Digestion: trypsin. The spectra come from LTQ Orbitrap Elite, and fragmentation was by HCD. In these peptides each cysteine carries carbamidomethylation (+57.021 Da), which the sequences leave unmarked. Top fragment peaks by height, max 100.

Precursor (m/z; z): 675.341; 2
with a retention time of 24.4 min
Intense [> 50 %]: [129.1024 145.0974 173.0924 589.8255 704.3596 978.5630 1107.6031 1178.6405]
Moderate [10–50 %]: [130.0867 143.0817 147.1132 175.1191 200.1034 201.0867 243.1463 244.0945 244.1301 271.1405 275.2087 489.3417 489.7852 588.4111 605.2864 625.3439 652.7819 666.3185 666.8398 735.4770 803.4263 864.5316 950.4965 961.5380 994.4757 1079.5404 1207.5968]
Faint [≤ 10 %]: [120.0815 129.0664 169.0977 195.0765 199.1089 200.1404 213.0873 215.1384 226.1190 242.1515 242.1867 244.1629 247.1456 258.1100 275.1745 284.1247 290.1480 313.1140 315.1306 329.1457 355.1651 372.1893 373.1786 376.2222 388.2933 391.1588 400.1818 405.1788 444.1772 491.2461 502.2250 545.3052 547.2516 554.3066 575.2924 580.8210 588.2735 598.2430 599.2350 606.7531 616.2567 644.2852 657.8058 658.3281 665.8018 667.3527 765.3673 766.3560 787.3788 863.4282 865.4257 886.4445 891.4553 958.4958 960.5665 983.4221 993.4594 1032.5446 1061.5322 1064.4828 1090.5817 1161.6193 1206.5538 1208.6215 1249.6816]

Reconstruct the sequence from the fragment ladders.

A neutral mass of 1348.667 Da follows from the precursor at m/z 675.341 with charge 2+.

y fragments, read from the C-terminus, starting with one water and one proton (19.018):
y1 147.1132: +128.0954 = K
y2 275.1745: +128.0613 = Q
y3 376.2222: +101.0477 = T
y4 491.2461: +115.0239 = D
y5 605.2864: +114.0403 = N
y6 704.3596: +99.0732 = V
y7 803.4263: +99.0667 = V
y8 950.4965: +147.0702 = F
y9 1079.5404: +129.0439 = E
y? 1207.5968: +128.0564 = a gap, perhaps Q, or A + G
Last y ion to whole peptide (MH+): 142.08 = possibly A + A

Start at 1.007 (a proton) and follow the b series from the N-terminus:
b2 143.0817: +142.0744 = possibly A + A
b3 200.1034: +57.0217 = G
b4 271.1405: +71.0371 = A
b5 400.1818: +129.0413 = E
b6 547.2516: +147.0698 = F

So far the sequence reads <142.0744>GAEFVVNDTQK, with masses in place of the unread parts.

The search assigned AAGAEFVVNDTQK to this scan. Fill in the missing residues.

142.0744: AA, 142.074 by calculation
The peptide's calculated mass is 1348.662 Da.

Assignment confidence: very high, 99%
Explained peaks:
| m/z | ion |
|---|---|
| 129.1024 | y1-H2O |
| 704.3596 | y6 |
| 950.4965 | y8 |
| 803.4263 | y7 |
| 200.1034 | b3 |
| 1079.5404 | y9 |
| 605.2864 | y5 |
| 147.1132 | y1 |
| 143.0817 | b2 |
| 243.1463 | a4 |
| 271.1405 | b4 |
| 1207.5968 | y11 |
| 130.0867 | y1-NH3 |
| 258.1100 | int(GAE) |
| 120.0815 | immonium F |
| 491.2461 | y4 |
| 400.1818 | b5 |
| 376.2222 | y3 |
| 1061.5322 | y9-H2O |
| 547.2516 | b6 |
| 275.1745 | y2 |
| 329.1457 | int(VND) |
| 372.1893 | a5 |
| 405.1788 | int(GAEF) |